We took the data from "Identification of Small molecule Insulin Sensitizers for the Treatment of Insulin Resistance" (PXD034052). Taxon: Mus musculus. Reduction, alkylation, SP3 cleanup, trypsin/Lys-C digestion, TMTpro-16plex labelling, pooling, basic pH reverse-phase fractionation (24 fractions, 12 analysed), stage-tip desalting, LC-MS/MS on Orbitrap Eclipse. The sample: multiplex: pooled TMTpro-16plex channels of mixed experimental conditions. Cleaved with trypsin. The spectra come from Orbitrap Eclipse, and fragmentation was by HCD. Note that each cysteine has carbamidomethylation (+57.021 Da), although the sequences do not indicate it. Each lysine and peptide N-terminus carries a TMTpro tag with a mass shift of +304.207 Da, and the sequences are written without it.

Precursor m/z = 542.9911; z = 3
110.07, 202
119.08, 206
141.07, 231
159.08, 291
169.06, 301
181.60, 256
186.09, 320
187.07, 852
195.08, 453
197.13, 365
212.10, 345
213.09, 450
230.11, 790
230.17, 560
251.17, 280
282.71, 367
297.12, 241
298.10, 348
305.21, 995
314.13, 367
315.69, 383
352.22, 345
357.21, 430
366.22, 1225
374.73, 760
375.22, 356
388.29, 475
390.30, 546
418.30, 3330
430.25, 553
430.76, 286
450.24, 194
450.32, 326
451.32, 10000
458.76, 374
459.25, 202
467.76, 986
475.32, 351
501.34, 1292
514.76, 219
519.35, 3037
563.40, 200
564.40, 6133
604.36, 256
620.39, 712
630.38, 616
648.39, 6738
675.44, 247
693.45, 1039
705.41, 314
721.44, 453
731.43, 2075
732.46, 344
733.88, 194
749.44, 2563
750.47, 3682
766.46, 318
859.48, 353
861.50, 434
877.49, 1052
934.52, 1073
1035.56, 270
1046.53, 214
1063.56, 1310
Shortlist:
1. LTETQGELK 99%
PTMs: only the fixed ones | Theoretical neutral mass: 1625.9485 Da | Mass error: +1.8 ppm | Intensity explained: 81% | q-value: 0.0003 | Protein: Small kinetochore-associated protein (Knstrn, Q9D9Z1) | Organism: Mus musculus | Observed mass: 1625.951 Da | Residues whose order the peaks leave open: none
Peak labels: 159.08 -> internal GE-CO; 169.06 -> internal GE-H2O; 186.09 -> internal QG; 187.07 -> internal GE; 212.10 -> internal TQ-H2O; 230.11 -> internal TQ; 282.71 -> y2^2+; 305.21 -> intact tag; 390.30 -> a1; 418.30 -> b1; 430.76 -> y5-H2O^2+; 451.32 -> y1; 501.34 -> b2-H2O; 519.35 -> b2; 564.40 -> y2; 620.39 -> a3; 630.38 -> b3-H2O; 648.39 -> b3; 675.44 -> y3-H2O; 693.45 -> y3; 721.44 -> a4; 731.43 -> b4-H2O; 732.46 -> y4-H2O; 749.44 -> b4; 750.47 -> y4; 859.48 -> b5-H2O; 861.50 -> y5-NH3; 877.49 -> b5; 934.52 -> b6; 1035.56 -> a7; 1046.53 -> b7-NH3; 1063.56 -> b7